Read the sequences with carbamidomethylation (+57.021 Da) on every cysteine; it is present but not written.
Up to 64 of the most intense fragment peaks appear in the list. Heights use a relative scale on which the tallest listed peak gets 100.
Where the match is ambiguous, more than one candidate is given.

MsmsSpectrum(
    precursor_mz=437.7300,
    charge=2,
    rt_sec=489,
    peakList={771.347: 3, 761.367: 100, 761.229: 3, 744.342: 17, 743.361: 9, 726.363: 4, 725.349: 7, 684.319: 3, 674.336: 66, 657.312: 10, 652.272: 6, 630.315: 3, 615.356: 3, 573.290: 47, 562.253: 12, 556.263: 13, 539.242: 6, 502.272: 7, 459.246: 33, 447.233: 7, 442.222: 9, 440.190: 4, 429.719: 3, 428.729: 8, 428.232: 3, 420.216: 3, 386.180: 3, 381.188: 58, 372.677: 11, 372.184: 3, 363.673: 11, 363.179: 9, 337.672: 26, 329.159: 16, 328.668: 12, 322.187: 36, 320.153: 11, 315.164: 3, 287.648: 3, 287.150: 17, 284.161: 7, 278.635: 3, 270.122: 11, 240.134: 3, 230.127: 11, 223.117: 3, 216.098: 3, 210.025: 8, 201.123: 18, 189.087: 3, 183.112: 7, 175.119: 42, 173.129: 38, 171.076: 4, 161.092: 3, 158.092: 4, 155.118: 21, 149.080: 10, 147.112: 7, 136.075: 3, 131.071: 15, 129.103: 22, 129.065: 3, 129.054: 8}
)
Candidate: LSTNHFR
Certainty: very strong
PTMs: none | Molecular formula: C38H59N13O11 | Calculated mass: 873.4457 Da | Mass error: -0.3 ppm | Protein: Piwi-like protein 1 (Piwil1, Q9JMB7) | Residues: 115-121 | Protein's organism: Mus musculus | Measured neutral mass: 873.445 Da | Stretches of unproven order: none
Labelled peaks: y1-NH3+ = 158.092; int. ST-CO = 161.092; int. ST-H2O = 171.076; a2+ = 173.129; y1+ = 175.119; b2-H2O+ = 183.112; int. ST = 189.087; b2+ = 201.123; int. TN = 216.098; y4-NH3++ = 278.635; b3-H2O+ = 284.161; y4++ = 287.150; y2+ = 322.187; y5-H2O++ = 328.668; y5-NH3++ = 329.159; y5++ = 337.672; y6-H2O++ = 372.184; y6-NH3++ = 372.677; y6++ = 381.188; precursor-H2O++ = 428.729; int. STNH = 440.190; y3-NH3+ = 442.222; y3+ = 459.246; y4-NH3+ = 556.263; y4+ = 573.290; y5-NH3+ = 657.312; y5+ = 674.336; y6-H2O+ = 743.361; y6-NH3+ = 744.342; y6+ = 761.367

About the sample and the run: Sample: Mus musculus. The study asks which proteins interact with the endonuclease DICER in male germ cells, as part of work on DICER's role in processing pericentric major satellite repeat transcripts during spermatogenesis. DICER was immunoprecipitated from juvenile mouse testis lysate in two replicates and compared with a rabbit IgG control immunoprecipitation. The peptides result from digestion with trypsin. Spectra from Q Exactive HF-X, fragmentation method HCD.